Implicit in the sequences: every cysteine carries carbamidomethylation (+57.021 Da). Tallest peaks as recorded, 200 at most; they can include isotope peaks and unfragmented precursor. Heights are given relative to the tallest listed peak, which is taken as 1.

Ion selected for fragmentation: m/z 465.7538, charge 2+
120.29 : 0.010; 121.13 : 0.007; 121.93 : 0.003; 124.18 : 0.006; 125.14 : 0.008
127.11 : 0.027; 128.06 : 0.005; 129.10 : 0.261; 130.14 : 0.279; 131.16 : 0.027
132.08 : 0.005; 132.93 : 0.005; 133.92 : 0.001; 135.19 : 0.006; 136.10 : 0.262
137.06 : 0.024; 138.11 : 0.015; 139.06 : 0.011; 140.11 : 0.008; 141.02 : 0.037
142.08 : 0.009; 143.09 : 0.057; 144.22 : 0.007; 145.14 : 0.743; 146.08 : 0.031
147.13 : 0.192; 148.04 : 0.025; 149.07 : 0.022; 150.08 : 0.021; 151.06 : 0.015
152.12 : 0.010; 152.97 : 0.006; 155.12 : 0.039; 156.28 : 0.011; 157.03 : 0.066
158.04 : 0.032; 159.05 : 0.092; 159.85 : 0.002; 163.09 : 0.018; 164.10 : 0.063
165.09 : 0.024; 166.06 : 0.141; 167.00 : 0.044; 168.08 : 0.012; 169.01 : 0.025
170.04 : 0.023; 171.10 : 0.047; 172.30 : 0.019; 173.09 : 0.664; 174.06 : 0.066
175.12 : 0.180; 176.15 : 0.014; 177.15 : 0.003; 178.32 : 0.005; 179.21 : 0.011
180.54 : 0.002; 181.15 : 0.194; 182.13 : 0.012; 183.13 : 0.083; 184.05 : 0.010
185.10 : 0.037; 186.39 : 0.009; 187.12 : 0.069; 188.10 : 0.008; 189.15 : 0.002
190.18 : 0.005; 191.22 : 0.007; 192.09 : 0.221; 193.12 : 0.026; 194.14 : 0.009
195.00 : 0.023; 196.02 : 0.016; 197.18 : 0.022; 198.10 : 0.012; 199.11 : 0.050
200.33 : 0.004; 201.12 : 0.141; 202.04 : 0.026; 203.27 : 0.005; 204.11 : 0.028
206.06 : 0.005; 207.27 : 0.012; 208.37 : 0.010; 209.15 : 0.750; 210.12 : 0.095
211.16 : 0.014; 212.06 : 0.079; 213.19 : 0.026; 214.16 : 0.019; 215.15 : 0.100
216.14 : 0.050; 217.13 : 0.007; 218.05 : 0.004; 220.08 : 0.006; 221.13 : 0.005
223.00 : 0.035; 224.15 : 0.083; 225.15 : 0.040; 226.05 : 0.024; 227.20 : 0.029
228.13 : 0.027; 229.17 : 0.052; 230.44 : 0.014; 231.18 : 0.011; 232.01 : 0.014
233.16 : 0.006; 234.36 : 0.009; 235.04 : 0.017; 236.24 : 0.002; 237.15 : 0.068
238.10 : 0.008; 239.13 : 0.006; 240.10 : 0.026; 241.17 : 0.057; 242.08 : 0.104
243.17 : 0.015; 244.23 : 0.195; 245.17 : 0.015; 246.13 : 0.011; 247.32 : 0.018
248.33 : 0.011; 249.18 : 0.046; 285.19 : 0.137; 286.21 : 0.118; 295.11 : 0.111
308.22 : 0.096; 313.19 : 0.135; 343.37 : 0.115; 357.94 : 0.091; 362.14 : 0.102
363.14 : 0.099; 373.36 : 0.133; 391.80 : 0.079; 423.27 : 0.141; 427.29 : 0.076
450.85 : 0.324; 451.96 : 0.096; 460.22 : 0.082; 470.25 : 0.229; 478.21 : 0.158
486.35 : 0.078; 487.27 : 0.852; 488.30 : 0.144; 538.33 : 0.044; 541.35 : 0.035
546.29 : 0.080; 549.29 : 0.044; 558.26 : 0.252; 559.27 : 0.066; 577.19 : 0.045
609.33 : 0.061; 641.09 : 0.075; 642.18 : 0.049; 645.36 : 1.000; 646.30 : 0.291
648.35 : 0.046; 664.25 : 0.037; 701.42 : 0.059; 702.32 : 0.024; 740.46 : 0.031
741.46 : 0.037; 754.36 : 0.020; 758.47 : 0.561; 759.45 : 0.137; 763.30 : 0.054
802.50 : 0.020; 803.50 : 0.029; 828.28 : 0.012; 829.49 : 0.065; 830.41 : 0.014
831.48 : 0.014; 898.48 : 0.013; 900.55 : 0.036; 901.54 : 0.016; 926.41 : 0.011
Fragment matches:
| m/z | ion |
|---|---|
| 175.12 | y1 +R |
| 487.27 | y5 |
| 244.23 | y5 2+ |
| 558.26 | y6 +A |
| 645.36 | y7 +S |
| 758.47 | y8 +L |
| 829.49 | y9 +A |
| 173.09 | b2 +TA |
| 286.21 | b3 +L |
| 373.36 | b4 +S |
| 541.35 | b6 +AP |
| 470.25 | y5-NH3 |
| 740.46 | y8-H2O |
| 155.12 | b2-H2O |
| 145.14 | a2 |
| 488.30 | y5 iso1 |
| 559.27 | y6 iso1 |
| 646.30 | y7 iso1 |
| 759.45 | y8 iso1 |
| 830.41 | y9 iso1 |
Candidate sequences:
1) TALSAPGGTR [confident, 99%]
Mods: none | Monoisotopic mass: 929.4930 Da | Mass error: +0.0 ppm | Backbone bonds with an ion: 7 of 9 | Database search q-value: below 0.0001 | Neutral mass: 929.493 Da | Order taken from the database: G7-T9

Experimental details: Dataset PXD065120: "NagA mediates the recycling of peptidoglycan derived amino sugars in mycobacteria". Organism: Mycolicibacterium smegmatis. Recorded for this sample: material: whole cells; medium: Middlebrook 7H9; time: mid-exponential phase (OD600 0.8); genotype: wild type. Digestion protease: trypsin. Measurements were performed with Orbitrap Fusion as the instrument. Low-resolution MS/MS; allow 0.5 m/z on fragment masses.